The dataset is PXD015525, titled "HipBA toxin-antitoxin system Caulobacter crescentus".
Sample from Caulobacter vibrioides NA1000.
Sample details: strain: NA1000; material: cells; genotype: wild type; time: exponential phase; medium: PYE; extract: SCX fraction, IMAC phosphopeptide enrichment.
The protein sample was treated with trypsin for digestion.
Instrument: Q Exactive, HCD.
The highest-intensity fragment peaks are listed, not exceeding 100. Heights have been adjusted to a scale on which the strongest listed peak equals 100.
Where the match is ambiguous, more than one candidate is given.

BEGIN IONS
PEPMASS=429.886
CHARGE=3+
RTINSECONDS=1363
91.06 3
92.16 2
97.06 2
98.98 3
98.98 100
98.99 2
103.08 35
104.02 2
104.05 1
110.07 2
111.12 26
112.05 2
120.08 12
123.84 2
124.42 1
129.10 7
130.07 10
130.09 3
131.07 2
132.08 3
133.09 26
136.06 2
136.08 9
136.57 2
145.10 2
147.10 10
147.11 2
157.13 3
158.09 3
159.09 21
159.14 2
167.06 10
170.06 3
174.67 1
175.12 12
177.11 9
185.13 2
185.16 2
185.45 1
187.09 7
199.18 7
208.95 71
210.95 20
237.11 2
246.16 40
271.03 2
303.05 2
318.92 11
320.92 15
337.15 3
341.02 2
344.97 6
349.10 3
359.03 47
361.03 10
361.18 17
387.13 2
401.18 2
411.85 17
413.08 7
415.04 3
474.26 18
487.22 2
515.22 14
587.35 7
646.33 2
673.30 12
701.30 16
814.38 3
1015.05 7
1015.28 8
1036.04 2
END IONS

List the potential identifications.
* REDGGWLIDAR	very strong

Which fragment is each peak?
175.12 [y(1)], 246.16 [y(2)], 361.18 [y(3)], 474.26 [y(4)], 587.35 [y(5)], 401.18 [b(3)], 515.22 [b(5)], 701.30 [b(6)], 814.38 [b(7)], 158.09 [y(1)-NH3], 487.22 [a(5)], 673.30 [a(6)], 159.09 [imm. W]

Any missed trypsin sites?
Missed sites: 1, after R1.